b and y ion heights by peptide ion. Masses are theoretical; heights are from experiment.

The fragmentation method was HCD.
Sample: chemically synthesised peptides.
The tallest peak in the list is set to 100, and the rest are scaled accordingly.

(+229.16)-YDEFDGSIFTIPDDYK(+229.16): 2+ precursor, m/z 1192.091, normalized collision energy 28
376.276 Th / 9 y(1); 508.260 Th / 15 b(2); 539.339 Th / 44 y(2); 637.303 Th / 9 b(3); 654.366 Th / 25 y(3); 784.371 Th / 6 b(4); 866.446 Th / 100 y(5); 899.398 Th / 51 b(5); 979.530 Th / 8 y(6); 1043.452 Th / 11 b(7)
1080.578 Th / 12 y(7); 1156.536 Th / 18 b(8); 1303.604 Th / 11 b(9); 1404.652 Th / 9 b(10); 1484.783 Th / 23 y(11); 1517.736 Th / 27 b(11)

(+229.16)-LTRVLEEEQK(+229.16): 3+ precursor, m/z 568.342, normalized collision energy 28
300.705 Th / 23 b(3)^2; 343.254 Th / 20 b(1); 376.276 Th / 88 y(1); 406.781 Th / 17 b(5)^2; 471.303 Th / 77 b(6)^2; 504.334 Th / 100 y(2); 535.824 Th / 67 b(7)^2; 600.345 Th / 87 b(8)^2; 633.377 Th / 85 y(3); 664.375 Th / 27 b(9)^2
680.885 Th / 20 y(9)^2; 762.419 Th / 72 y(4); 891.462 Th / 23 y(5)

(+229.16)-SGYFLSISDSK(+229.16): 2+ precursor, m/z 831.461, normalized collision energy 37
317.202 Th / 24 b(1); 374.224 Th / 28 b(2); 376.276 Th / 22 y(1); 463.308 Th / 100 y(2); 537.287 Th / 60 b(3); 578.335 Th / 14 y(3); 665.367 Th / 38 y(4); 684.355 Th / 67 b(4); 778.451 Th / 16 y(5); 797.440 Th / 41 b(5)
865.483 Th / 37 y(6); 884.472 Th / 45 b(6); 978.567 Th / 18 y(7); 997.556 Th / 12 b(7); 1084.588 Th / 7 b(8); 1125.635 Th / 13 y(8); 1199.615 Th / 27 b(9); 1286.647 Th / 3 b(10); 1288.699 Th / 2 y(9); 1345.720 Th / 7 y(10)

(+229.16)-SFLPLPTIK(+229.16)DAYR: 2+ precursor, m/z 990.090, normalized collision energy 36
175.119 Th / 24 y(1); 317.202 Th / 37 b(1); 409.219 Th / 52 y(3); 464.271 Th / 100 b(2); 524.246 Th / 7 y(4); 577.355 Th / 96 b(3); 596.848 Th / 11 y(8)^2; 674.407 Th / 9 b(4); 701.916 Th / 14 y(10)^2; 758.458 Th / 8 y(11)^2
785.984 Th / 7 b(10)^2; 787.492 Th / 18 b(5); 903.034 Th / 3 b(12)^2; 994.588 Th / 9 y(6); 1095.636 Th / 4 y(7); 1192.689 Th / 25 y(8); 1402.826 Th / 44 y(10); 1515.910 Th / 5 y(11)

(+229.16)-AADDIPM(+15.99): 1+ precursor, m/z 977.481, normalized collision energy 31
166.053 Th / 1 y(1); 263.106 Th / 8 y(2); 301.207 Th / 15 b(1); 372.244 Th / 3 b(2); 487.271 Th / 89 b(3); 491.217 Th / 25 y(4); 602.298 Th / 58 b(4); 677.281 Th / 2 y(6); 715.382 Th / 87 b(5); 812.435 Th / 100 b(6)

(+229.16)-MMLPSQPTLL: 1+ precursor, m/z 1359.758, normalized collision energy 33
245.186 Th / 2 y(2); 361.211 Th / 22 b(1); 443.286 Th / 14 y(4); 492.251 Th / 68 b(2); 571.345 Th / 1 y(5); 605.335 Th / 100 b(3); 702.388 Th / 5 b(4); 755.430 Th / 9 y(7); 789.420 Th / 17 b(5); 868.514 Th / 2 y(8)
917.479 Th / 39 b(6); 1115.579 Th / 7 b(8); 1228.663 Th / 5 b(9)

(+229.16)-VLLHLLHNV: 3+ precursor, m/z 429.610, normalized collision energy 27
118.086 Th / 10 y(1); 232.129 Th / 36 y(2); 346.736 Th / 74 b(4)^2; 366.711 Th / 21 y(6)^2; 369.188 Th / 29 y(3); 403.279 Th / 54 b(5)^2; 442.323 Th / 61 b(2); 459.821 Th / 35 b(6)^2; 482.272 Th / 19 y(4); 528.350 Th / 73 b(7)^2
555.407 Th / 100 b(3); 585.371 Th / 43 b(8)^2; 595.356 Th / 44 y(5); 692.466 Th / 13 b(4); 732.415 Th / 11 y(6); 805.550 Th / 25 b(5); 918.634 Th / 45 b(6)

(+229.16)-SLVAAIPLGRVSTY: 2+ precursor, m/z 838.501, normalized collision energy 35
182.081 Th / 4 y(1); 283.129 Th / 6 y(2); 317.202 Th / 61 b(1); 370.161 Th / 2 y(3); 430.286 Th / 76 b(2); 529.355 Th / 63 b(3); 600.392 Th / 57 b(4); 604.390 Th / 21 b(10)^2; 625.330 Th / 2 y(5); 653.924 Th / 3 b(11)^2
671.429 Th / 100 b(5); 682.352 Th / 6 y(6); 697.440 Th / 6 b(12)^2; 747.964 Th / 7 b(13)^2; 784.513 Th / 64 b(6); 795.436 Th / 2 y(7); 892.489 Th / 59 y(8); 994.650 Th / 3 b(8); 1005.573 Th / 12 y(9); 1076.610 Th / 16 y(10)
1147.647 Th / 26 y(11); 1246.715 Th / 12 y(12); 1359.799 Th / 5 y(13)

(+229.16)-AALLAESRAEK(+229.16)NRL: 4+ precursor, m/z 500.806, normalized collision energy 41
132.102 Th / 18 y(1); 301.207 Th / 29 b(1); 372.244 Th / 67 b(2); 401.577 Th / 61 y(8)^3; 402.246 Th / 7 y(3); 444.777 Th / 20 y(5)^2; 480.295 Th / 17 y(6)^2; 485.328 Th / 100 b(3); 505.965 Th / 5 y(11)^3; 543.660 Th / 7 y(12)^3
558.346 Th / 7 y(7)^2; 567.339 Th / 7 y(13)^3; 571.674 Th / 13 b(12)^3; 598.413 Th / 37 b(4); 601.862 Th / 12 y(8)^2; 666.383 Th / 8 y(9)^2; 669.450 Th / 23 b(5); 701.902 Th / 23 y(10)^2; 758.444 Th / 13 y(11)^2; 798.492 Th / 24 b(6)
814.986 Th / 7 y(12)^2; 850.504 Th / 8 y(13)^2

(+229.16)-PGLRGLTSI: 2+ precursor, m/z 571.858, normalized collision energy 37
132.102 Th / 34 y(1); 219.134 Th / 100 y(2); 320.182 Th / 15 y(3); 327.223 Th / 66 b(1); 355.729 Th / 21 b(5)^2; 384.244 Th / 18 b(2); 412.271 Th / 22 b(6)^2; 433.266 Th / 4 y(4); 462.795 Th / 50 b(7)^2; 497.328 Th / 41 b(3)
506.311 Th / 99 b(8)^2; 646.388 Th / 8 y(6); 653.430 Th / 5 b(4); 710.451 Th / 3 b(5); 759.472 Th / 5 y(7); 816.494 Th / 18 y(8); 823.535 Th / 5 b(6); 924.583 Th / 6 b(7)